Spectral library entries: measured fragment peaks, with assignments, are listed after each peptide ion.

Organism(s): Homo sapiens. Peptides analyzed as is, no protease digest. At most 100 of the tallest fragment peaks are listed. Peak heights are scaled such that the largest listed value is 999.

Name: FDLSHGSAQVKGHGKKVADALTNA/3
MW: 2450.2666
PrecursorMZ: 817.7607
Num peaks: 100
170.044 358
171.076 153
173.092 186
185.128 159
186.087 141 y2-H2O
187.071 982 y2-NH3
191.118 138
195.087 430
197.103 154
198.087 182 int. GSA-H2O
201.123 252
204.098 783 y2
209.102 220
212.118 194
216.097 967 int. GSA
217.080 194
225.097 312
235.106 476 a2
258.108 319 int. ADA
263.102 999 b2
266.161 239
282.118 165 int. SHG
287.135 160 y3-H2O
288.118 479 y3-NH3
305.146 350 y3
306.118 244
309.280 171
324.130 538
355.139 156
376.186 176 b3
380.200 137
395.205 144 int. LSHG
421.723 147
430.226 256
452.225 278
472.238 182 y5-NH3
537.312 180
554.275 160
572.278 478
580.279 136
582.271 187 b5-H2O
598.363 156
600.278 392 b5
620.329 134
627.314 147
635.828 132
643.038 135
644.348 142
652.341 131
657.295 154 b6
668.838 161
669.343 207
669.691 175
675.346 151
678.691 240
682.841 131 b13(2+)
693.379 213
699.103 141
699.354 196
707.386 166
710.391 142
710.715 139
716.374 202
716.717 419
717.886 173
718.392 242
721.367 166
725.397 145
734.394 151
735.400 218
737.025 156
744.323 155 b7
753.400 176
758.391 143
765.404 237
767.420 160
774.407 148 y8
788.407 233
792.388 152
794.430 211
799.417 174
800.433 386
812.416 202
815.367 292 b8
823.421 145
825.428 280
851.450 205
885.474 184 y9-NH3
886.474 217
886.990 166
888.976 169 b17(2+)
943.414 642 b9
944.434 355
975.485 207
977.544 215
982.515 245
1017.535 212 b20(2+)
1042.506 408 b10
1071.544 168
1074.064 259 b21(2+)
Certainty: 99%

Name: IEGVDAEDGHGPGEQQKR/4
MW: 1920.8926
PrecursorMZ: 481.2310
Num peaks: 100
133.085 87
136.075 64
141.065 85
145.049 68
145.096 67
156.076 53
157.097 328
159.076 281
162.076 60
167.092 82
169.061 137
169.096 70
170.117 50
173.091 56
173.128 67
175.119 369 y1
187.071 296
187.107 65
195.088 230
197.128 62
214.917 183
215.102 61
215.139 728 a2
226.118 50
232.928 507
239.149 82
240.133 240
243.134 346 b2
250.938 207
252.109 44 int. GHG
268.130 96
272.123 127 int. GVD
282.118 47
282.904 171
300.154 111 b3
300.916 71
302.972 52
303.213 68 y2
310.115 89 int. DGH
319.197 175
330.578 104
337.150 60
339.584 102
350.892 48
362.885 96
367.135 60 int. DGHG
383.154 174
393.149 106
410.151 57
421.147 59
421.292 419
421.727 64 y7(2+)
425.174 102
431.274 88 y3
447.513 64
447.844 219
448.171 148
450.238 169 y8(2+)
451.231 79
453.517 289
453.848 423
478.666 49
496.176 48
497.155 44
501.315 169
510.189 52
518.768 273 y9(2+)
529.758 192
547.279 263 y10(2+)
549.289 68
559.333 120 y4
559.690 141
561.203 67
567.221 52
597.223 135
597.815 68
604.792 173 y11(2+)
607.214 45
623.726 61
625.220 122
640.715 52
660.155 64
660.305 155 y12-H2O(2+)
661.317 54
669.312 144 y12(2+)
669.823 63
682.242 86
695.830 66 y13-H2O(2+)
704.831 257 y13(2+)
725.398 83
745.399 78 y6
753.331 153
762.344 339 y14(2+)
824.461 48
825.432 45
842.446 618 y7
882.445 77 y8-NH3
899.468 999 y8
1010.532 46
1093.557 52 y10
Certainty: 99%

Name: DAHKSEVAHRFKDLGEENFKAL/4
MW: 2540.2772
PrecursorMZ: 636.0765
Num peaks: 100
187.072 263 b2
192.077 102
201.124 257
203.139 612 y2
209.104 386 int. AH
217.081 182 int. SE
226.083 95 int. EN-H2O
234.124 183 int. NF-CO
244.094 170 int. EN
248.151 133
262.120 93 int. NF
266.162 516 int. HK
274.188 129
276.171 455 int. FK
278.126 94
306.120 503 b3-H2O
324.130 999 b3
331.235 365 y3
355.126 92
370.189 124
389.215 198
394.564 98
445.904 110
452.225 348 b4
461.252 156 int. NFKA
469.584 93 b12(3+)
478.309 110 y4
507.924 172 b13(3+)
536.287 177
539.267 122
545.619 116 b14(3+)
545.955 131 b14(3+) iso1
552.287 106
566.288 106 b10(2+)
569.318 97
572.283 161
578.323 276
590.296 153
592.341 279 y5
592.664 227
592.987 116
598.335 303
599.303 139
601.974 96
607.641 186 b16(3+)
621.314 94
627.318 132
631.002 187
644.984 124
648.330 100
650.306 100
650.656 152 b17(3+)
652.340 109
659.337 92
668.300 159 b6
680.350 109
682.670 103
682.994 164
684.355 103
685.356 155
688.670 230 b18(3+)
703.387 103 y6-H2O
703.875 176 b12(2+)
721.393 143 y6
722.687 129
737.696 97 b19(3+)
739.388 95
740.383 99
749.389 106
749.883 144
751.895 134
752.389 221 b13-H2O(2+)
755.397 95
758.343 105
760.412 102
761.385 250 b13(2+)
767.370 113 b7
776.356 173
806.889 150
809.418 92 y21(3+)
813.914 157
817.926 100 b14(2+)
818.424 137 b14(2+) iso1
838.408 128 b8
846.439 116 b15(2+)
854.455 105
870.939 125
871.436 202
889.443 126 y8-H2O
907.452 125 y8
910.962 130 b16(2+)
930.475 91
935.961 121
944.969 114
955.513 103
971.485 103
975.477 189 b9
1032.497 165 b18(2+)
1033.002 229 b18(2+) iso1
1070.542 161
Certainty: 99%

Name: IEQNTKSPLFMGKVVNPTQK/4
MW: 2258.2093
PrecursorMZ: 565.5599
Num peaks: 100
157.097 101 int. SP-CO
169.096 68
171.113 125 int. PT-CO
180.113 61
181.060 56
181.096 97 int. PT-H2O
183.149 338 int. PL-CO
185.091 90 int. SP
186.123 666 int. GK
188.102 78 int. NT-CO
197.128 56
198.087 99 int. NT-H2O
199.107 62 int. PT
199.144 57 int. VV
203.118 235
211.144 273 int. PL
212.103 128 int. NP
214.118 62 int. VN
215.139 999 a2
216.098 92 int. NT
225.098 82
226.082 94
230.150 126 int. TK
233.164 80 int. LF-CO
239.149 87
240.097 244 int. EQ-H2O
240.133 116
241.080 71
243.108 147 int. QN
243.133 440 b2
251.121 227
256.263 97
257.160 261 y2-H2O
258.108 183 int. EQ
258.144 406 y2-NH3
261.160 66 int. LF
275.171 206 y2
280.165 61 int. SPL-H2O
282.278 194
284.294 309
285.192 66 int. GKV
295.141 80
298.175 135 int. SPL
309.152 158
317.162 112 int. MGK
326.145 63
327.166 214 int. PTQ
354.138 106
358.211 201 y3-H2O
371.189 78 b3
376.218 162 y3
386.204 104
416.231 100 int. MGKV
417.247 63
435.742 74
437.169 92
441.218 67 b8-NH3(2+)
445.244 102 int. SPLF
455.190 78
455.261 194 y4-H2O
456.253 63
457.280 72 y8(2+)
458.233 78
473.270 891 y4
481.279 74
485.787 194 y9(2+)
506.242 68
542.256 139
551.309 127 y10(2+)
563.302 86
569.303 80 y5-H2O
570.291 103 y5-NH3
587.313 437 y5
624.840 167 y11(2+)
629.346 71
652.310 60
662.363 67
667.360 55
670.311 131
674.373 65
681.381 67 y12(2+)
686.382 584 y6
688.330 77
714.383 76 b6
729.906 113 y13(2+)
752.401 59
764.914 54 y14-NH3(2+)
773.424 141 y14(2+)
776.415 64
785.452 508 y7
801.407 103 b7
842.459 59
872.495 58
880.453 79 b8-H2O
898.471 64 b8
899.461 75
913.550 84 y8
970.565 445 y9
1101.606 202 y10
1248.676 105 y11
Certainty: 99%